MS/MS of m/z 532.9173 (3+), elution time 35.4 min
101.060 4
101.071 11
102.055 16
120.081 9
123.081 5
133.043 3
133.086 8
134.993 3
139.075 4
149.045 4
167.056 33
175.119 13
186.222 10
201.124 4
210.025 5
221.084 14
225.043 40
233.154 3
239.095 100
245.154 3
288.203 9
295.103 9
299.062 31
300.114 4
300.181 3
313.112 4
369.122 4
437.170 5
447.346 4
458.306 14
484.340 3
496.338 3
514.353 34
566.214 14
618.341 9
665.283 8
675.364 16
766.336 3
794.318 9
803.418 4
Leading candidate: C[Pyro-carbamidomethyl]RHEVEQGC[Carbamidomethyl]AVLR
How sure: 75%
Runners-up: anything else (confidence 25%)
Annotation:
| m/z | ion |
|---|---|
| 675.364 | y_6 |
| 102.055 | immonium E |
| 458.306 | y_4 |
| 566.214 | b_4 |
| 175.119 | y_1 |
| 101.071 | immonium Q |
| 618.341 | y_5 |
| 288.203 | y_2 |
| 794.318 | b_6 |
| 665.283 | b_5 |
| 437.170 | b_3 |
| 300.114 | b_2 |
| 803.418 | y_7 |
| 133.043 | immonium C(cam) |

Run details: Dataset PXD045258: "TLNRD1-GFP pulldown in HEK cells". Species sampled: Homo sapiens. Digestion protease: trypsin. Note that the data were acquired on Orbitrap Fusion Lumos with HCD fragmentation.